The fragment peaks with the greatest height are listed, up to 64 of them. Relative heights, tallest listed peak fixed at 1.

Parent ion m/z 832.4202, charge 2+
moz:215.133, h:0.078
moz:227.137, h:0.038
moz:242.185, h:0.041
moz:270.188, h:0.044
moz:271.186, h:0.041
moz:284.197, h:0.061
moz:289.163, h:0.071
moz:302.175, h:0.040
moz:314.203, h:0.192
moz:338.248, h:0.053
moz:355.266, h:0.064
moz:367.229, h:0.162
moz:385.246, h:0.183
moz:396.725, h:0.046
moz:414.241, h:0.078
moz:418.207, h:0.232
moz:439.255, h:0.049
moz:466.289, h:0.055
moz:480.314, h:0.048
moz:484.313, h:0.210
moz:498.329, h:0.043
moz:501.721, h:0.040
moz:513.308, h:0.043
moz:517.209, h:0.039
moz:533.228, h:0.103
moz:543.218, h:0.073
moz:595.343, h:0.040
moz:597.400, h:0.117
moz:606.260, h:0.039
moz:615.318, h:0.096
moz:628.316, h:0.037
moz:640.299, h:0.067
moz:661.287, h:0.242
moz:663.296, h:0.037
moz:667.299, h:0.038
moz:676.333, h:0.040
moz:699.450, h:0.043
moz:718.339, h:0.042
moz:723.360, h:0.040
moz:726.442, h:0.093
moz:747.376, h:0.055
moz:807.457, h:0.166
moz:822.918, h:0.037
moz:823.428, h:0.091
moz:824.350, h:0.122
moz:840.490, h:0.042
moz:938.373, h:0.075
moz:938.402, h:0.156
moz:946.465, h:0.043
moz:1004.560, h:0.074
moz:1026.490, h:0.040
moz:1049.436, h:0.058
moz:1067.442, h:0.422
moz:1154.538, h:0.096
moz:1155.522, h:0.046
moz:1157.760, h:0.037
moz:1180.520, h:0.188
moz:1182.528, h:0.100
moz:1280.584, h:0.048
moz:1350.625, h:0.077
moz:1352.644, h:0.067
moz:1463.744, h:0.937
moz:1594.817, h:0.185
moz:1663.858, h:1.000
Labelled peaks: y3 +GGR = 289.163; y4 +E = 418.207; y5 +D = 533.228; y6 +Q = 661.287; y7 +Y = 824.350; y8 +N = 938.402; y9 +E = 1067.442; y10 +L = 1180.520; y11++ +V = 640.299; y12 +A = 1350.625; b3 +TLV = 314.203; b4 +A = 385.246; b5 +V = 484.313; b6 +L = 597.400; b7 +E = 726.442; b8 +N = 840.490; y9-H2O = 1049.436; y12-NH3++ = 667.299; b4-H2O = 367.229; p-H2O++ = 823.428; internal LVA = 284.197
Putative IDs:
- TLVAVLENYQDEGGR	0.99
Monoisotopic mass: 1662.8213 Da
Precursor error: +2.7 ppm
Explained intensity: 40%
Taxon: Caulobacter vibrioides
Measured neutral mass: 1662.826 Da

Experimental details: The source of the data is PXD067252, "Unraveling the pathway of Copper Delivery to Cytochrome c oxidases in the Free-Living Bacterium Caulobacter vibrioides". The biological source of the sample is Caulobacter vibrioides NA1000. Sample conditions: strain: NA1000; material: whole cells. Proteolytic enzyme: trypsin. Spectrometer: timsTOF Pro.